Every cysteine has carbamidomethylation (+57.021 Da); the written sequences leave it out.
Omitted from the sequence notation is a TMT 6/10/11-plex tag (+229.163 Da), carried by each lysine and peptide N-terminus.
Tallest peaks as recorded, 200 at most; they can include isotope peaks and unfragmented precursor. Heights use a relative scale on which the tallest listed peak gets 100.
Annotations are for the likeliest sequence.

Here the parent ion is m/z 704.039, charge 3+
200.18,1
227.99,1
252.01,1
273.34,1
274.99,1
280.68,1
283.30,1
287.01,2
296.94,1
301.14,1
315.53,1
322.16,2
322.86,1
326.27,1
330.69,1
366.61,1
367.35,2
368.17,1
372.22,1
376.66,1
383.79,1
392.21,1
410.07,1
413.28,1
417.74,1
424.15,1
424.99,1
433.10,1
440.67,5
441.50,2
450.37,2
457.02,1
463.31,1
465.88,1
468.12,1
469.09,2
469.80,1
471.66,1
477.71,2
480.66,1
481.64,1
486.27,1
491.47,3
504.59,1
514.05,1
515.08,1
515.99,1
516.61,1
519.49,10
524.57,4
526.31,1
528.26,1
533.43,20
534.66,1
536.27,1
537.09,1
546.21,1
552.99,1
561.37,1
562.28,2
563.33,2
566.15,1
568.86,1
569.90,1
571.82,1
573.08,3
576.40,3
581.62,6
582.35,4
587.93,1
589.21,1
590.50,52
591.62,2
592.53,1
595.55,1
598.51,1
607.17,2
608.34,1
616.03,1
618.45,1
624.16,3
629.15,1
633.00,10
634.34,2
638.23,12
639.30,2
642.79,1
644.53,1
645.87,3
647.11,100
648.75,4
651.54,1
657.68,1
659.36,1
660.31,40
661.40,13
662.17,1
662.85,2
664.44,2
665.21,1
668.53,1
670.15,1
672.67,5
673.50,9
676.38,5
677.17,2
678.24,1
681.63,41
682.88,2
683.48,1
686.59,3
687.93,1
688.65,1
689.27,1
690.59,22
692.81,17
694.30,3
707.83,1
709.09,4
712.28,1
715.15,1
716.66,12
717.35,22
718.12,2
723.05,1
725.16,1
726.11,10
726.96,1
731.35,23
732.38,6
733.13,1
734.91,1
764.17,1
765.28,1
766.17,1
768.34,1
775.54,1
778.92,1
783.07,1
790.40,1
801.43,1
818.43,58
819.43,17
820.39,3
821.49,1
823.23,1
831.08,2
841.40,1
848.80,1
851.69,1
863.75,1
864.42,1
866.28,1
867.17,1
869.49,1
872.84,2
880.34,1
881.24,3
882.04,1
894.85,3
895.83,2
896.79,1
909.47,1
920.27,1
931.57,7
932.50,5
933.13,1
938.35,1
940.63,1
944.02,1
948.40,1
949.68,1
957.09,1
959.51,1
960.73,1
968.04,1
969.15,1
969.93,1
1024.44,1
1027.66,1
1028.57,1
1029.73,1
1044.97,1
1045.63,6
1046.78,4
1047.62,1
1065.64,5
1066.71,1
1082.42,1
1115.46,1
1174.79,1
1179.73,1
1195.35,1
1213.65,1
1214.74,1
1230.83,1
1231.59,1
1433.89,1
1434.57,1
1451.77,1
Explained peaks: 322.16 is y2, 660.31 is y5, 731.35 is y6, 818.43 is y7, 931.57 is y8, 1045.63 is y9, 673.50 is y12(2+), 367.35 is b1, 440.67 is b6(2+), 1065.64 is b8, 533.43 is b8(2+), 590.50 is b9(2+), 647.11 is b10(2+), 690.59 is b11(2+), 726.11 is b12(2+), 831.08 is b14(2+), 894.85 is b15(2+), 519.49 is b3-H2O, 634.34 is b4-NH3, 681.63 is b11-H2O(2+), 638.23 is b10-H2O(2+) or b10-NH3(2+), 717.35 is b12-NH3(2+) or b12-H2O(2+), 368.17 is b1+i, 661.40 is y5+i, 732.38 is y6+i, 819.43 is y7+i, 932.50 is y8+i, 1046.78 is y9+i, 1066.71 is b8+i
Peptide matches:
- HLGNNDGQNLSAPLQFR: 0.99
Molecular formula: C88[13C]4H145N28[15N]O28
Calculated mass: 2109.0918 Da
Cleavages seen: 10 of 16
Protein match: Inositol-3-phosphate synthase 1 (Isyna1, Q9JHU9)
Species: Mus musculus
Observed mass: 2109.095 Da
Peptide ends: one end was not made by the enzyme

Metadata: Species in the dataset: Homo sapiens and Mus musculus. Protease used: trypsin. For these spectra the fragmentation method was CID. Fragment masses are of low resolution, good to about 0.5 m/z.